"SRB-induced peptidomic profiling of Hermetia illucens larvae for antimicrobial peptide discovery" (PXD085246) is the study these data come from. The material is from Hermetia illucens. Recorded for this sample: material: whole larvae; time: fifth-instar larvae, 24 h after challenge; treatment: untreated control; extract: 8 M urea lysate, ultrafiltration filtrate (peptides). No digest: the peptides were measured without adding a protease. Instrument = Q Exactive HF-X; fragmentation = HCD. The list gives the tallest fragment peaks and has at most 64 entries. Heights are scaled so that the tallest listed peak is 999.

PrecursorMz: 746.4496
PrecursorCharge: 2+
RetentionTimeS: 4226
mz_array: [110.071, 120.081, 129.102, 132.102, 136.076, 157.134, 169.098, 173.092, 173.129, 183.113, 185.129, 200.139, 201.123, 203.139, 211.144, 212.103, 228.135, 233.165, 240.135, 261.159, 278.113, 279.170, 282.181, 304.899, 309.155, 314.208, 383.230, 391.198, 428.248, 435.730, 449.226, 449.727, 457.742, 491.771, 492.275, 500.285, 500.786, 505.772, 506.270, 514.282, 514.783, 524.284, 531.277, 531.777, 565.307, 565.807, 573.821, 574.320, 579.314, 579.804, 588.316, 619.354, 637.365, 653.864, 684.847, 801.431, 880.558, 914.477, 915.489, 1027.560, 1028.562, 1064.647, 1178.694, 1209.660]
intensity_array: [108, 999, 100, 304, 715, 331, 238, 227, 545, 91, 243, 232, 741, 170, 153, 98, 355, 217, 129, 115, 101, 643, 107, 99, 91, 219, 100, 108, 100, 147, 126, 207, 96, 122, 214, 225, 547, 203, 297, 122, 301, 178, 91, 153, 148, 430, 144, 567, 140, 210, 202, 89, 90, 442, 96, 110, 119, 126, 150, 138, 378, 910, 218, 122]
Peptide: SLLNPSPRLPITAI
Conf.: highly likely
PTMs: none; Molecular formula: C68H118N18O19; Calculated monoisotopic mass: 1490.8821 Da; Error: +1.7 ppm; Matched intensity: 24%; Cleavages seen: 6 of 13; Protein match: Myofilin (HERILL_LOCUS15006, A0A7R8V4S6); Protein positions: 279-292; Organism: Hermetia illucens; Neutral mass: 1490.885 Da
Marked peaks: {"1064.647": "y10", "201.123": "b2", "173.129": "a2", "132.102": "y1", "185.129": "y2-H2O", "314.208": "b3", "1178.694": "y11", "203.139": "y2", "880.558": "y8", "428.248": "b4", "383.230": "int PITA", "183.113": "b2-H2O"}